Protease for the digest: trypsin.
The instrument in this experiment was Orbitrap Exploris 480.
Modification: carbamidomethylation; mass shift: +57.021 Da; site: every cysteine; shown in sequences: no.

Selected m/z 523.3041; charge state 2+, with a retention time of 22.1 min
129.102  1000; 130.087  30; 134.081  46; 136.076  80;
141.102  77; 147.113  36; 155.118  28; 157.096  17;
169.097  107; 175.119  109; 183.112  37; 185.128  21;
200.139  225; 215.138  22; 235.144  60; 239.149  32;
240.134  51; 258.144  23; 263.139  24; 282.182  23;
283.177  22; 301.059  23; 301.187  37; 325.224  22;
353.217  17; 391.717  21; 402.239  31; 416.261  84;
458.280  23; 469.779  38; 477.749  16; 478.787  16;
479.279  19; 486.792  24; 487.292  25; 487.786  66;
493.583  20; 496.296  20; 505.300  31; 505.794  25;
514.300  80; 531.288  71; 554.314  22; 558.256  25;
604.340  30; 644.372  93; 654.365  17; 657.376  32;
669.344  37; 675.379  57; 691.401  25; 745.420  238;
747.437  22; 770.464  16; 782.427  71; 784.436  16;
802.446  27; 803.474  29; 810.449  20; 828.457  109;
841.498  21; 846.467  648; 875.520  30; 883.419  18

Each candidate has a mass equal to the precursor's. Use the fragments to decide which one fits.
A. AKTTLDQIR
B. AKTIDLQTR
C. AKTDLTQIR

Answer: A
Matched b and y ion counts: 10 for A, 6 for B and 7 for C.

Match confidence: very strong
Fragment ions:
175.119: y(1)
183.112: b(2)-NH3
200.139: b(2)
215.138: int. TL
283.177: b(3)-H2O
301.187: b(3)
402.239: b(4)
416.261: y(3)
487.786: y(8)^2
514.300: prec-H2O^2
531.288: y(4)
644.372: y(5)
745.420: y(6)
828.457: y(7)-H2O
846.467: y(7)